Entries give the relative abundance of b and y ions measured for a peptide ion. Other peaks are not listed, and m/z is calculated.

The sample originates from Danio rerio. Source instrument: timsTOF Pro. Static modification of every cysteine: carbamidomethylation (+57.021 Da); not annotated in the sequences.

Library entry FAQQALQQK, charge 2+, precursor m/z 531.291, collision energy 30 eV
- 219.113: 43% <b2>
- 275.171: 19% <y2>
- 347.171: 23% <b3>
- 403.230: 56% <y3>
- 475.230: 15% <b4>
- 516.314: 77% <y4>
- 546.267: 19% <b5>
- 587.351: 100% <y5>
- 659.351: 39% <b6>
- 715.410: 67% <y6>
- 787.410: 7% <b7>
- 843.468: 55% <y7>
- 914.505: 75% <y8>
- 915.468: 21% <b8>

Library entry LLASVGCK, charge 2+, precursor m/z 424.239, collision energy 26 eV
- 227.175: 19% <b2>
- 298.213: 26% <b3>
- 307.143: 36% <y2>
- 364.165: 100% <y3>
- 385.245: 9% <b4>
- 463.233: 43% <y4>
- 484.313: 11% <b5>
- 541.334: 8% <b6>
- 550.265: 26% <y5>
- 621.302: 58% <y6>
- 734.387: 20% <y7>

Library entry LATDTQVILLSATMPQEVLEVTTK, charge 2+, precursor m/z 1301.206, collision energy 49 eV
- 349.208: 100% <y3>
- 448.277: 41% <y4>
- 502.251: 15% <b5>
- 577.319: 11% <y5>
- 630.309: 84% <b6>
- 729.378: 62% <b7>
- 842.462: 48% <b8>
- 918.514: 58% <y8>
- 955.546: 25% <b9>
- 1068.630: 11% <b10>
- 1143.626: 66% <y10>
- 1155.662: 66% <b11>
- 1226.699: 32% <b12>
- 1274.666: 25% <y11>
- 1327.747: 25% <b13>
- 1375.714: 33% <y12>
- 1533.783: 11% <y14>
- 1646.867: 11% <y15>

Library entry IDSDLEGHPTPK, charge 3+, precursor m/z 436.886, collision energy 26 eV
- 229.118: 15% <b2>
- 244.166: 50% <y2>
- 316.150: 8% <b3>
- 345.213: 33% <y3>
- 383.198: 36% <y7 2+>
- 431.177: 40% <b4>
- 434.196: 36% <b8 2+>
- 439.740: 59% <y8 2+>
- 442.266: 100% <y4>
- 497.254: 70% <y9 2+>
- 540.770: 71% <y10 2+>
- 579.325: 39% <y5>
- 598.283: 67% <y11 2+>
- 636.346: 84% <y6>
- 730.325: 20% <b7>
- 765.389: 95% <y7>
- 878.473: 43% <y8>
- 993.500: 9% <y9>

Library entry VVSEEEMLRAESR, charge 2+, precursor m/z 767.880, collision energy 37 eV
- 262.151: 51% <y2>
- 286.176: 89% <b3>
- 391.194: 100% <y3>
- 415.219: 38% <b4>
- 462.231: 17% <y4>
- 544.261: 48% <b5>
- 618.332: 84% <y5>
- 673.304: 95% <b6>
- 731.416: 49% <y6>
- 804.344: 35% <b7>
- 991.499: 32% <y8>
- 1120.542: 78% <y9>
- 1273.609: 14% <b11>
- 1360.641: 30% <b12>

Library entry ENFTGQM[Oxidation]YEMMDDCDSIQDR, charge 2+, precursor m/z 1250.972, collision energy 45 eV
- 290.146: 36% <y2>
- 418.204: 42% <y3>
- 531.289: 42% <y4>
- 618.321: 58% <y5>
- 733.348: 25% <y6>
- 824.324: 100% <b7>
- 893.378: 37% <y7>
- 987.388: 99% <b8>
- 1008.405: 28% <y8>
- 1116.430: 20% <b9>
- 1123.432: 21% <y9>
- 1247.471: 21% <b10>
- 1254.473: 27% <y10>
- 1378.511: 29% <b11>
- 1385.513: 22% <y11>
- 1514.556: 34% <y12>
- 1608.565: 10% <b13>

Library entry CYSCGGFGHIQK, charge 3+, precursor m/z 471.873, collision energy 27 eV
- 263.161: 88% <y4 2+>
- 275.171: 100% <y2>
- 291.672: 54% <y5 2+>
- 324.101: 81% <b2>
- 365.206: 83% <y6 2+>
- 388.255: 61% <y3>
- 393.716: 46% <y7 2+>
- 411.133: 60% <b3>
- 422.227: 83% <y8 2+>
- 502.243: 76% <y9 2+>
- 525.314: 26% <y4>
- 545.759: 61% <y10 2+>
- 571.164: 42% <b4>
- 582.336: 80% <y5>
- 627.290: 60% <y11 2+>
- 628.185: 13% <b5>
- 685.207: 30% <b6>
- 729.404: 36% <y6>
- 786.426: 42% <y7>
- 843.447: 72% <y8>
- 1003.478: 10% <y9>
- 1090.510: 11% <y10>

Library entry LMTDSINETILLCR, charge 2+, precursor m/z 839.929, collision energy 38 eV
- 245.132: 65% <b2>
- 335.150: 100% <y2>
- 346.180: 98% <b3>
- 448.234: 72% <y3>
- 461.206: 9% <b4>
- 548.238: 71% <b5>
- 561.318: 53% <y4>
- 661.323: 18% <b6>
- 674.402: 91% <y5>
- 775.365: 8% <b7>
- 775.449: 94% <y6>
- 904.408: 17% <b8>
- 904.492: 54% <y7>
- 1005.456: 26% <b9>
- 1018.535: 61% <y8>
- 1118.540: 33% <b10>
- 1131.619: 37% <y9>
- 1218.651: 63% <y10>
- 1231.624: 31% <b11>
- 1333.678: 9% <y11>
- 1434.726: 16% <y12>

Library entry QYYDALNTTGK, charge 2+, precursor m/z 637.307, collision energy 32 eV
- 292.129: 43% <b2>
- 406.230: 45% <y4>
- 455.193: 59% <b3>
- 520.273: 12% <y5>
- 633.357: 52% <y6>
- 704.394: 36% <y7>
- 819.421: 100% <y8>
- 982.484: 33% <y9>